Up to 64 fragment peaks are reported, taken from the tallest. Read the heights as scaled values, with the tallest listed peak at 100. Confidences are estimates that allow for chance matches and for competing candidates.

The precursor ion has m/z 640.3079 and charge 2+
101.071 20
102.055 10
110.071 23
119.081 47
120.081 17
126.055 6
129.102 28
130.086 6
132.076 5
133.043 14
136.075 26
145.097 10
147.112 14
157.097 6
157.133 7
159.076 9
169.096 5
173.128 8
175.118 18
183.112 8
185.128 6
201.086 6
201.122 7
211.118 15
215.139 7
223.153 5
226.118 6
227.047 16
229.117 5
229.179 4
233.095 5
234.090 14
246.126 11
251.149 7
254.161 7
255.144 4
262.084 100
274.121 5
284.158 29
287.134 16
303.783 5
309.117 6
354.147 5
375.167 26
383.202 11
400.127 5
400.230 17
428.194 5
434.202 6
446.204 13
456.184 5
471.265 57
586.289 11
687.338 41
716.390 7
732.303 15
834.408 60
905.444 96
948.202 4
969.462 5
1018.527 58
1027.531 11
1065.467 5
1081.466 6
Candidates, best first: {"TC(+57.02)IAFTDAPQR": "99%"}
Calculated mass: 1278.6027 Da
Mass error: -1.1 ppm
Protein: Fibronectin type III domain-containing protein-like (LOC116286544, A0A6P8GZP3)
Location: 606-616
Termini: one end was not made by the enzyme
Annotated peaks: imm(Q) at 101.071, imm(F) at 120.081, imm(C(cam)) at 133.043, int. IA-CO at 157.133, int. AP at 169.096, y1 at 175.118, int. IA at 185.128, int. PQ at 226.118, a2 at 234.090, int. C(+57.02)I-CO at 246.126, b2 at 262.084, int. C(+57.02)I at 274.121, b3 at 375.167, y3-NH3 at 383.202, y3 at 400.230, b4-H2O at 428.194, b4 at 446.204, y4 at 471.265, y5 at 586.289, y6 at 687.338, y7 at 834.408, y8 at 905.444, y9 at 1018.527

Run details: Sample from Actinia fragacea. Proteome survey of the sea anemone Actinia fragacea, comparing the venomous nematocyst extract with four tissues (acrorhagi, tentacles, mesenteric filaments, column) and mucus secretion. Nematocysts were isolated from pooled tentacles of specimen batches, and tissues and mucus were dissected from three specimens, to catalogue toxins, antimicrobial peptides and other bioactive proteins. Sample details: extract: SDT buffer protein extract, trypsin digest. The digest was prepared with trypsin. The peptide ions were fragmented by HCD; the mass spectrometer was Q Exactive HF.